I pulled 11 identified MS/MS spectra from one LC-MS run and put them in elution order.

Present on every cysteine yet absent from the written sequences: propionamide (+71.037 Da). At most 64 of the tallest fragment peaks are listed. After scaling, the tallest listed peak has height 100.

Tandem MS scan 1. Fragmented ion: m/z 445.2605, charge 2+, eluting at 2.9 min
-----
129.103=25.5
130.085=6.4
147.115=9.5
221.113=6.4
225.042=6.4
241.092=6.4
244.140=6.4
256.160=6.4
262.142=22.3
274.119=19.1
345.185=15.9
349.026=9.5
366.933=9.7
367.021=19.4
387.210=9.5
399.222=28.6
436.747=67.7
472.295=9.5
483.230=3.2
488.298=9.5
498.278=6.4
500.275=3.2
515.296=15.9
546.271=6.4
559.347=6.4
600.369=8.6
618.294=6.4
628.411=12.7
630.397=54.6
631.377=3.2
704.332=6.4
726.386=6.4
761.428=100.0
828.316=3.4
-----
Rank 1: KMAALIDK
Confidence: 99%
Competing matches: none close
Mods: none
Matched intensity: 63%
Cleavages seen: 7 of 7
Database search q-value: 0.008
Source protein: Troponin I2, fast skeletal type (A0A8P4K913)
Organism: Dicentrarchus labrax
Stretches of unproven order: none
Assigned peaks:
* 129.10 = y1-H2O
* 130.09 = y1-NH3
* 147.12 = y1
* 262.14 = y2
* 387.21 = int. MAAL
* 436.75 = parent-NH3 2+
* 488.30 = y4
* 498.28 = b5-NH3
* 515.30 = b5
* 559.35 = y5
* 630.40 = y6
* 726.39 = b7-NH3
* 761.43 = y7

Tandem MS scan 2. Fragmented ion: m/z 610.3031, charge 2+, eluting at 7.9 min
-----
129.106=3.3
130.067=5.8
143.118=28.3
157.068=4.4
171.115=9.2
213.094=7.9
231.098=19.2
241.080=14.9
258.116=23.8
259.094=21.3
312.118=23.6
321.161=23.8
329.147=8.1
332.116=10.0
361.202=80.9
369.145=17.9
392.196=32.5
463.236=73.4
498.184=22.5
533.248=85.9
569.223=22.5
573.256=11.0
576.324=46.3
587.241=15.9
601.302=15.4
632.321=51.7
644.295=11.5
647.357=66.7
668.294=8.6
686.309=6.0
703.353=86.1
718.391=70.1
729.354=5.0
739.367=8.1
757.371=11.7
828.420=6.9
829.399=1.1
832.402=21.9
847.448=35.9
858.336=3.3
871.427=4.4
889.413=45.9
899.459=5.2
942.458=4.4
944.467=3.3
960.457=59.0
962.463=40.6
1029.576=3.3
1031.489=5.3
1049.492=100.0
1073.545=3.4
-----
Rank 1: GLSDEAAIAACK
Confidence: 99%
Competing matches: none close
Mods: only the fixed ones
Matched intensity: 47%
Cleavages seen: 9 of 11
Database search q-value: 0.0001
Source protein: Lactoylglutathione lyase (LOC127352050, A0A8C4H2L1)
Organism: Dicentrarchus labrax
Stretches of unproven order: G1-L2, C11-K12
Assigned peaks:
* 143.12 = a2
* 171.12 = b2
* 321.16 = y2
* 392.20 = y3
* 463.24 = y4
* 573.26 = b6
* 576.32 = y5
* 601.30 = parent-H2O 2+
* 644.30 = b7
* 647.36 = y6
* 718.39 = y7
* 739.37 = b8-H2O
* 757.37 = b8
* 828.42 = b9
* 847.45 = y8
* 899.46 = b10
* 944.47 = y9-H2O
* 962.46 = y9
* 1031.49 = y10-H2O
* 1049.49 = y10

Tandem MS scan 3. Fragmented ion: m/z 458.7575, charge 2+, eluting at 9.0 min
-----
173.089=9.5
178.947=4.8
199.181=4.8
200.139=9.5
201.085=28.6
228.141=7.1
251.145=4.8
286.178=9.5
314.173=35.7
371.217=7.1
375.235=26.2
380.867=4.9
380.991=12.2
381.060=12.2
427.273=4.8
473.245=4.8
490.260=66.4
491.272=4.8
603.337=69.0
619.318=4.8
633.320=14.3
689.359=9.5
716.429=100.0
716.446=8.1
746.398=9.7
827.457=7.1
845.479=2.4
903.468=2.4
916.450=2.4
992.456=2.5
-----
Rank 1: AEILDTVR
Confidence: 99%
Competing matches: none close
Mods: none
Matched intensity: 72%
Cleavages seen: 5 of 7
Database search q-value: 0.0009
Stretches of unproven order: T6-R8
Assigned peaks:
* 173.09 = a2
* 201.09 = b2
* 286.18 = a3
* 314.17 = b3
* 375.24 = y3
* 490.26 = y4
* 603.34 = y5
* 716.43 = y6
* 827.46 = y7-H2O
* 845.48 = y7

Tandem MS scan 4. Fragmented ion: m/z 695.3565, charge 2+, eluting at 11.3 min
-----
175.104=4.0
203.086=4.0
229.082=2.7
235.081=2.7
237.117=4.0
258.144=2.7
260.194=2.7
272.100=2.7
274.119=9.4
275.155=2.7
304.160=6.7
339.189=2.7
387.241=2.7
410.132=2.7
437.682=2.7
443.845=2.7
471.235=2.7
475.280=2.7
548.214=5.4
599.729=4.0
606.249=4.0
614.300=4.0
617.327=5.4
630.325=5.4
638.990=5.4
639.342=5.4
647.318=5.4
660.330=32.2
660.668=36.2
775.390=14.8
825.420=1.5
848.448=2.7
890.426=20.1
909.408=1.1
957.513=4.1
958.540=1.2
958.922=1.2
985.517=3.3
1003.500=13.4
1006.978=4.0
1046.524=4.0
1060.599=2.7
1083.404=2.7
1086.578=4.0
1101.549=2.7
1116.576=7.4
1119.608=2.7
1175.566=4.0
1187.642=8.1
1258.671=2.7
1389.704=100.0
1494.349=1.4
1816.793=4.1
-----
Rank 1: MAALIDKVDEER
Confidence: 99%
Competing matches: none close
Mods: none
Matched intensity: 49%
Cleavages seen: 8 of 11
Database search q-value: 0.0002
Source protein: Troponin I2, fast skeletal type (A0A8P4K913)
Organism: Dicentrarchus labrax
Stretches of unproven order: K7-D9, E11-R12
Assigned peaks:
* 203.09 = b2
* 274.12 = b3
* 304.16 = y2
* 775.39 = y6
* 890.43 = y7
* 957.51 = b9
* 1003.50 = y8
* 1116.58 = y9
* 1187.64 = y10
* 1258.67 = y11
* 1389.70 = parent

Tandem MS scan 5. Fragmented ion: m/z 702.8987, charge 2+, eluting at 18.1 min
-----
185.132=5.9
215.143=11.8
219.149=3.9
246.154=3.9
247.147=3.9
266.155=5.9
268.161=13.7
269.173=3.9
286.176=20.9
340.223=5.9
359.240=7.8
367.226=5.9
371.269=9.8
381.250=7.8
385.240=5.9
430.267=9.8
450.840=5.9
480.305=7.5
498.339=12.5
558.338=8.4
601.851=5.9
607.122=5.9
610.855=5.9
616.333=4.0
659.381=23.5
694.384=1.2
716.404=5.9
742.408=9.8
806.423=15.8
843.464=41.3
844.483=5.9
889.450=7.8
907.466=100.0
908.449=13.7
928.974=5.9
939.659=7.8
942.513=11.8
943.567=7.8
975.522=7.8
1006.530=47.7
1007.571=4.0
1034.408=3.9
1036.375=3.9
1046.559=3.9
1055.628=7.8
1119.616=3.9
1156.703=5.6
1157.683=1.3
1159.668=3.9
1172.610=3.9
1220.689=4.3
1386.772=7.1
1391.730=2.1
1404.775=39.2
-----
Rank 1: LATLVTM[Oxidation]TQALAR
Confidence: 99%
Competing matches: none close
Mods: oxidation on M7
Matched intensity: 54%
Cleavages seen: 10 of 12
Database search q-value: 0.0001
Stretches of unproven order: L1-A2, A12-R13
Assigned peaks:
* 246.15 = y2
* 268.16 = b3-H2O
* 286.18 = b3
* 359.24 = y3
* 381.25 = b4-H2O
* 558.34 = y5
* 659.38 = y6
* 694.38 = parent-NH3 2+
* 806.42 = y7
* 843.46 = y8-CH4SO
* 889.45 = y8-H2O
* 907.47 = y8
* 975.52 = b9
* 1006.53 = y9
* 1046.56 = b10
* 1119.62 = y10
* 1220.69 = y11

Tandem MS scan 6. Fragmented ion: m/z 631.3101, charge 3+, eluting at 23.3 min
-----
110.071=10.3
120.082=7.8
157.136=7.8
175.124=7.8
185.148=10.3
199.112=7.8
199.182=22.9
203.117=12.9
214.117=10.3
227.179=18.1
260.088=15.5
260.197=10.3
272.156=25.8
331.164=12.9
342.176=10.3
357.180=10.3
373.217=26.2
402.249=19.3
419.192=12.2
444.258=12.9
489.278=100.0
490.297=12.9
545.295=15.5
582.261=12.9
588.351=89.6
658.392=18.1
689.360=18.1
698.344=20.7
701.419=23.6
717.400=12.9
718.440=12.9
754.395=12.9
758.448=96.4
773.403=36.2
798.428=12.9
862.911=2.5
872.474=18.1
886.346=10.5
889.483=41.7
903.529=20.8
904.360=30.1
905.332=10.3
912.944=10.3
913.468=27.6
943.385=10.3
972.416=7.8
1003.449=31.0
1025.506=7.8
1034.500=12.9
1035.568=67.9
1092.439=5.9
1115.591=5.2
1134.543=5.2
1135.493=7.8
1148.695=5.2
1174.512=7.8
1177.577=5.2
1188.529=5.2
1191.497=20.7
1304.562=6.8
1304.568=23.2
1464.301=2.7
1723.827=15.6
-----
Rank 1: YMNGHSDVVMGLVSLNR
Confidence: 90%
Competing matches: none close
Mods: none
Matched intensity: 43%
Cleavages seen: 7 of 16
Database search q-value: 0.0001
Source protein: Cystathionine gamma-lyase (cth, A0A8C4GTD9)
Organism: Dicentrarchus labrax
Stretches of unproven order: Y1-V8, L15-R17
Assigned peaks:
* 110.07 = imm(H)
* 402.25 = y3
* 489.28 = y4
* 588.35 = y5
* 701.42 = y6
* 758.45 = y7
* 872.47 = y8-NH3
* 886.35 = b8-H2O
* 889.48 = y8
* 904.36 = b8
* 1003.45 = b9
* 1191.50 = b11
* 1304.57 = b12

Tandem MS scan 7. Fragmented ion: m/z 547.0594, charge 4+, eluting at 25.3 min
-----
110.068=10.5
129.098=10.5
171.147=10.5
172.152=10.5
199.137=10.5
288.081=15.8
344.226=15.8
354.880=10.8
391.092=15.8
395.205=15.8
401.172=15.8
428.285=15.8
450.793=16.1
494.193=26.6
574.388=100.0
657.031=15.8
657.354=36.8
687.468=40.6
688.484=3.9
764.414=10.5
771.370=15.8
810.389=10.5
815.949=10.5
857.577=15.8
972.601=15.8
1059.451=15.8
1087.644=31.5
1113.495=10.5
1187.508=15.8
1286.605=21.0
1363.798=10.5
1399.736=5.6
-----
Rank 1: VVQTGSHIYIDDGLISLKVK
Confidence: 90%
Competing matches: none close
Mods: none
Matched intensity: 45%
Cleavages seen: 6 of 19
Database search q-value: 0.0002
Stretches of unproven order: V1-I8, Y9-I10, G13-L14, S16-K20
Assigned peaks:
* 110.07 = imm(H)
* 171.15 = a2
* 288.08 = int. DDG
* 428.29 = int. SLKV
* 574.39 = y5
* 687.47 = y6
* 857.58 = y8
* 972.60 = y9
* 1087.64 = y10
* 1363.80 = y12

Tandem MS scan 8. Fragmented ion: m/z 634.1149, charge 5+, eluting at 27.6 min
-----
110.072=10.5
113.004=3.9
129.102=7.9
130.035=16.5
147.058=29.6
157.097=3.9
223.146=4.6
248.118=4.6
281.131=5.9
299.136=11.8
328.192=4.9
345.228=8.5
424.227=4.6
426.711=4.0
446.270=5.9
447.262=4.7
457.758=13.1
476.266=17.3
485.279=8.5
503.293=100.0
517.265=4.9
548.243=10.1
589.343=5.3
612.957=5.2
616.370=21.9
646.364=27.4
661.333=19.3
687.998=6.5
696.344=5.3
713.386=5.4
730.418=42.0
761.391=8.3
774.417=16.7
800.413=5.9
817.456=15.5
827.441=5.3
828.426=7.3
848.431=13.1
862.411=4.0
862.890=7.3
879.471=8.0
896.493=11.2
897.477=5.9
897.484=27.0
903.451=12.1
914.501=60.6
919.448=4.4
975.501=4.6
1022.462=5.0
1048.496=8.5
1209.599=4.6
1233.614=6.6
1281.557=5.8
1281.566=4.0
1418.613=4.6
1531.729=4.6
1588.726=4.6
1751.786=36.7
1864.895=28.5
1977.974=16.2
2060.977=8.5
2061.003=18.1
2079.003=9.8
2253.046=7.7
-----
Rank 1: KHNHGFMWNEHLGYILTCPSNLGTGLR
Confidence: 99%
Competing matches: none close
Mods: only the fixed ones
Matched intensity: 59%
Cleavages seen: 16 of 26
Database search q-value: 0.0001
Stretches of unproven order: K1-H4, G5-E10, G25-R27
Assigned peaks:
* 110.07 = imm(H)
* 299.14 = int. PSN
* 328.19 = y3-NH3
* 345.23 = y3
* 446.27 = y4
* 447.26 = int. LGYI
* 457.76 = y9 2+
* 485.28 = y5-H2O
* 503.29 = y5
* 517.27 = b4
* 616.37 = y6
* 713.39 = y7-NH3
* 730.42 = y7
* 800.41 = y8-NH3
* 817.46 = y8
* 896.49 = y9-H2O
* 897.48 = y9-NH3
* 914.50 = y9
* 1281.56 = b10
* 1418.61 = b11
* 1531.73 = b12
* 1588.73 = b13
* 1751.79 = b14
* 1864.90 = b15
* 1977.97 = b16
* 2061.00 = b17-H2O
* 2079.00 = b17
* 2253.05 = b18

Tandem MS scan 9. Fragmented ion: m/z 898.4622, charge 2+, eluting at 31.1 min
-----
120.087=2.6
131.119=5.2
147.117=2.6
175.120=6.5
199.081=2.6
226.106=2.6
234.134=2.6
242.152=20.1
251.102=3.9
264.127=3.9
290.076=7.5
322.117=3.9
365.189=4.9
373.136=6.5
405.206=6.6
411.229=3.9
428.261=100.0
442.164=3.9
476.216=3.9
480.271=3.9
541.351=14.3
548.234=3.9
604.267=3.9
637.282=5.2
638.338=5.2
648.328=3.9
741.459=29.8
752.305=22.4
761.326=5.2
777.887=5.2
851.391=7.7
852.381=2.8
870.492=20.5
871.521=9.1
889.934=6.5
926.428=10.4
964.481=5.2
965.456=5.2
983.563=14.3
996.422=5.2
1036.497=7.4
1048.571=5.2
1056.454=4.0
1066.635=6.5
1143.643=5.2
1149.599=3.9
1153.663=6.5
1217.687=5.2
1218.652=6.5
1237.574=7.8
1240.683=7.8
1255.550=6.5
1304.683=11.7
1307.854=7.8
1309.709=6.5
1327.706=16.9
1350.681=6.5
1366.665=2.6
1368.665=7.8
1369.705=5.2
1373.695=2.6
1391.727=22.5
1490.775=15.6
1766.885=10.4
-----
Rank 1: IQYSSSM[Oxidation]LESLLPGVR
Confidence: 99%
Competing matches: none close
Mods: oxidation on M7
Matched intensity: 53%
Cleavages seen: 8 of 15
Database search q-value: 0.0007
Source protein: Aminopeptidase (npepps, A0A8C4HM82)
Organism: Dicentrarchus labrax
Stretches of unproven order: I1-Q2, S5-L8, S10-L11, P13-V15
Assigned peaks:
* 175.12 = y1
* 242.15 = b2
* 251.10 = int. YS
* 405.21 = b3
* 411.23 = y4-NH3
* 428.26 = y4
* 541.35 = y5
* 741.46 = y7
* 777.89 = y14 2+
* 870.49 = y8
* 926.43 = b8
* 1237.57 = b11-H2O
* 1240.68 = y12-CH4SO
* 1304.68 = y12
* 1350.68 = b12-H2O
* 1368.67 = b12
* 1373.70 = y13-H2O
* 1391.73 = y13
* 1490.78 = y14-CH4SO

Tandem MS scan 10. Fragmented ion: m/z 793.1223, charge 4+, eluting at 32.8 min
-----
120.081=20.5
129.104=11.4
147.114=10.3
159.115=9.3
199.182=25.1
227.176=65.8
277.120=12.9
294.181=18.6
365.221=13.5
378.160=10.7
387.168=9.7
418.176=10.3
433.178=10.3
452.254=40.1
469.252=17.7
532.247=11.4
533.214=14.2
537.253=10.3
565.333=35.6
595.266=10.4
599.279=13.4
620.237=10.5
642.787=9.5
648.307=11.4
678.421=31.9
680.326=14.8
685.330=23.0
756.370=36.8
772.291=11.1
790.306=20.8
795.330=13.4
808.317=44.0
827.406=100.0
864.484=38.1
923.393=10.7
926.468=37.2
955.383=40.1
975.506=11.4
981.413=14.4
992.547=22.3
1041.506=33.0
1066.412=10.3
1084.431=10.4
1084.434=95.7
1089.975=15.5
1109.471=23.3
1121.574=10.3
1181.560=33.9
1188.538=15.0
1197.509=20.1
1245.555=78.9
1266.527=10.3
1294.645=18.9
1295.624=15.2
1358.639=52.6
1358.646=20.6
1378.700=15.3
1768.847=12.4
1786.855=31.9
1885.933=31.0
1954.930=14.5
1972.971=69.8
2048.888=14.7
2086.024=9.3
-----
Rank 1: DKCDSSTFEISVEAAHQEEQADILSAFK
Confidence: 99%
Competing matches: none close
Mods: only the fixed ones
Matched intensity: 48%
Cleavages seen: 18 of 27
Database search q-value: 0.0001
Stretches of unproven order: D1-C3, D4-S5, S6-T7, E13-H16, Q17-E18, A21-D22
Assigned peaks:
* 120.08 = imm(F)
* 129.10 = y1-H2O
* 147.11 = y1
* 199.18 = int. IL-CO
* 227.18 = int. IL
* 277.12 = int. FE
* 294.18 = y2
* 365.22 = y3
* 418.18 = b3
* 452.25 = y4
* 565.33 = y5
* 620.24 = b5
* 678.42 = y6
* 790.31 = b7-H2O
* 808.32 = b7
* 864.48 = y8
* 955.38 = b8
* 975.51 = y9-NH3
* 992.55 = y9
* 1066.41 = b9-H2O
* 1084.43 = b9
* 1121.57 = y10
* 1197.51 = b10
* 1266.53 = b11-H2O
* 1378.70 = y12
* 1768.85 = y16-H2O
* 1786.86 = y16
* 1885.93 = y17
* 1954.93 = y18-H2O
* 1972.97 = y18
* 2048.89 = b18
* 2086.02 = y19

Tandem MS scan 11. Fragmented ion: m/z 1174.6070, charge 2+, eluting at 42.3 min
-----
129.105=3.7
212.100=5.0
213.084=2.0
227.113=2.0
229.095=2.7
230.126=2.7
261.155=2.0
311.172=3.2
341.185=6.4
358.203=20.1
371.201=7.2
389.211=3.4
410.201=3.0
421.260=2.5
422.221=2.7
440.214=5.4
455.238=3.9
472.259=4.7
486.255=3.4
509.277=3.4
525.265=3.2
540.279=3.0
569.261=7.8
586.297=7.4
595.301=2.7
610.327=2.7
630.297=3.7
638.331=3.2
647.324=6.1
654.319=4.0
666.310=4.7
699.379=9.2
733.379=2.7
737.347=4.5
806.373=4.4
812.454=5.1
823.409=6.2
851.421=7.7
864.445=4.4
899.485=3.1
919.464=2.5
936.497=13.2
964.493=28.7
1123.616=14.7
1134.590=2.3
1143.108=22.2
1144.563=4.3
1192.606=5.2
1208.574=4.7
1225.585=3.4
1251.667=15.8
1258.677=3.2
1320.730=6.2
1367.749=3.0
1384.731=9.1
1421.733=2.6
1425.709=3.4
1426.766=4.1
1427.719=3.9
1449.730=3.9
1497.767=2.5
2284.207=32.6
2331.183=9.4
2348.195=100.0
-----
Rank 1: RVDFEGFLPM[Oxidation]LQSIINNPNK
Confidence: 99%
Competing matches: none close
Mods: oxidation on M10
Matched intensity: 37%
Cleavages seen: 12 of 19
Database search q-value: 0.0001
Source protein: Myosin, light chain 1, alkali; skeletal, fast (myl1, A0A8C4DMM2)
Organism: Dicentrarchus labrax
Stretches of unproven order: R1-D3, F4-E5, G6-F7, P9-M10, L11-Q12, N19-K20
Assigned peaks:
* 261.16 = y2
* 341.19 = y3-NH3
* 358.20 = y3
* 371.20 = b3
* 472.26 = y4
* 569.26 = y5-NH3
* 586.30 = y5
* 630.30 = b5-NH3
* 647.32 = b5
* 699.38 = y6
* 812.45 = y7
* 823.41 = a7
* 851.42 = b7
* 899.49 = y8
* 936.50 = a8
* 964.49 = b8
* 1123.62 = y10-NH3
* 1208.57 = b10
* 1320.73 = y12-CH4SO
* 1384.73 = y12
* 1421.73 = a12
* 1449.73 = b12

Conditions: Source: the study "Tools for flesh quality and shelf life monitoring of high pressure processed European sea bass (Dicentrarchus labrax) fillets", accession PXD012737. The sample was obtained from Dicentrarchus labrax. The study tests how high pressure processing (600 MPa, 25 °C, 5 min) affects the quality and shelf life of European sea bass fillets stored at 2 °C, compared with unprocessed control fillets. Label-free SWATH-MS proteomics was run on pooled myofibrillar and sarcoplasmic protein extracts from control and processed fillets after short-term and long-term storage. Conditions of this sample: run type: pooled QC. Digestion: trypsin. Data were collected on TripleTOF 5600.